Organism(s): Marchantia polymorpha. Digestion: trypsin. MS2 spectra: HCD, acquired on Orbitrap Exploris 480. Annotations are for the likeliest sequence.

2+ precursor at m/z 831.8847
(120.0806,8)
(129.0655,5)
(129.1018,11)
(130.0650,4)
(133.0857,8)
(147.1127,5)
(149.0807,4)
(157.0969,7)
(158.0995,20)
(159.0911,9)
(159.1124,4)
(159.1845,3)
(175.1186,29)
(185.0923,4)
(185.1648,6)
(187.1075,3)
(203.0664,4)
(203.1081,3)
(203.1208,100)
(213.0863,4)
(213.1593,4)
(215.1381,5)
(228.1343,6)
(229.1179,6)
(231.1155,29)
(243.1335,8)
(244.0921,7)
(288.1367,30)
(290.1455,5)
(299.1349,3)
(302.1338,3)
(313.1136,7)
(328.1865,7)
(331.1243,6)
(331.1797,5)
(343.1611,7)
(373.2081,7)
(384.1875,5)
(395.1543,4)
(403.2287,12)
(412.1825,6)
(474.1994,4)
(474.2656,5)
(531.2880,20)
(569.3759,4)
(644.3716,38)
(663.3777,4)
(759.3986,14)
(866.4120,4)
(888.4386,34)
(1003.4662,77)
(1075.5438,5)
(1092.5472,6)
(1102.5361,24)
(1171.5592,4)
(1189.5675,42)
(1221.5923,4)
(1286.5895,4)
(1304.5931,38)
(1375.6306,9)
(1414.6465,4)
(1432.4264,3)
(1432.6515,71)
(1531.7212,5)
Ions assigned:
y1+ +R: 175.1186
y2+ +D: 290.1455
y3+ +L: 403.2287
y4+ +A: 474.2656
y5+ +G: 531.2880
y6+ +L: 644.3716
y7+ +D: 759.3986
y8+ +E: 888.4386
y9+ +D: 1003.4662
y10+ +V: 1102.5361
y11+ +S: 1189.5675
y12+ +D: 1304.5931
y13+ +A: 1375.6306
y14+ +G: 1432.6515
y15+ +V: 1531.7212
b2+ +MV: 231.1155
b3+ +G: 288.1367
b5+ +AD: 474.1994
y11-H2O+: 1171.5592
y12-H2O+: 1286.5895
y14-H2O+: 1414.6465
a2+: 203.1208
int GA: 129.0655
int VG-CO: 129.1018
int VG: 157.0969
int SV-CO: 159.1124
int SV: 187.1075
int DS: 203.0664
int VGA: 228.1343
int DL: 229.1179
int GAD: 244.0921
int DSV: 302.1338
int GADS: 331.1243
int VGAD: 343.1611
Sequence: MVGADSVDEDLGALDR (99%)
Modified residues: none
Share of listed intensity explained: 80%
Backbone bonds with an ion: 15 of 15
Observed mass: 1661.755 Da
Order not fixed by the main ion series: none